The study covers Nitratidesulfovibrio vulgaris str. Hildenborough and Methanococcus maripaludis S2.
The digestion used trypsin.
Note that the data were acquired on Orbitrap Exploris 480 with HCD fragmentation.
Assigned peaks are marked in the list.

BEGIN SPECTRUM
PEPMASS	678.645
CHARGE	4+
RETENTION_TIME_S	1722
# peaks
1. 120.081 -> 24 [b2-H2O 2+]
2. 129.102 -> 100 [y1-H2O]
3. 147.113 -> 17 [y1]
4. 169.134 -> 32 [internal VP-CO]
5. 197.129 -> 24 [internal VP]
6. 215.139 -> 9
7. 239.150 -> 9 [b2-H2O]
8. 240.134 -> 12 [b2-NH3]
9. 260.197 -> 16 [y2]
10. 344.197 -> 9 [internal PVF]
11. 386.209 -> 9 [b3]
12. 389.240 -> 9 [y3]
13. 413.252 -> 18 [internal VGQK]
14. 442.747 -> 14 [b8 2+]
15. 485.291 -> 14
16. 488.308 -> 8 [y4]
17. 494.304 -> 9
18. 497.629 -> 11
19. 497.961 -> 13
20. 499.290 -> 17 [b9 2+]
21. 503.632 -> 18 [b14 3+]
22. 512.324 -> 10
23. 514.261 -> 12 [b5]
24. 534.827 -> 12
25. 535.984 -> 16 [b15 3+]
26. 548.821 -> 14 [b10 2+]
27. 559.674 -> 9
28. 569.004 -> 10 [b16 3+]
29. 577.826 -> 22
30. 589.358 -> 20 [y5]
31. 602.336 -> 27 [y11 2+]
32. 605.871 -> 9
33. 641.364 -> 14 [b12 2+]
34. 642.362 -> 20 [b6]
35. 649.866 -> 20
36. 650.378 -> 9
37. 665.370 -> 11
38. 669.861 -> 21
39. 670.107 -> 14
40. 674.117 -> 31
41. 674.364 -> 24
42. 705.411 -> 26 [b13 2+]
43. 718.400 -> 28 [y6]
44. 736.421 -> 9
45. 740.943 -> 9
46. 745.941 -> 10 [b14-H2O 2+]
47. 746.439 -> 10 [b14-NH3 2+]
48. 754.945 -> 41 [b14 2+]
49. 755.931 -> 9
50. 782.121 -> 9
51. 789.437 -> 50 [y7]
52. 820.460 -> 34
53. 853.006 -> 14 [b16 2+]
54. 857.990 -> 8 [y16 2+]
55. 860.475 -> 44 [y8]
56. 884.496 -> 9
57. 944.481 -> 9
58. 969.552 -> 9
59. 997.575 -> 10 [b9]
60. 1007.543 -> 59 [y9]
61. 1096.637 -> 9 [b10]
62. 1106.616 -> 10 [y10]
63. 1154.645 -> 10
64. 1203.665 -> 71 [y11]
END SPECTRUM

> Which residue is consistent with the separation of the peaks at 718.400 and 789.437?
The difference is 71.037, which corresponds to alanine (A), residue mass 71.037.

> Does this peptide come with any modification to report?
Negative.

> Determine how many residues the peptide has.
Residue count: 25.

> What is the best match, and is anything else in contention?
KQEGAKLEIVGQKVPVFAAETVEIK (0.99)

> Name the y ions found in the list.
y1, y2, y3, y4, y5, y6, y7, y8, y9, y10, y11 and y16.

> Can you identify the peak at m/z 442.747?
It is b8 2+ at m/z 442.747: the first 8 residues (KQEGAKLE), charge 2+.

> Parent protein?
DUF22 domain-containing protein (MMP1047, Q6LYE4, Methanococcus maripaludis), residues 19 to 43.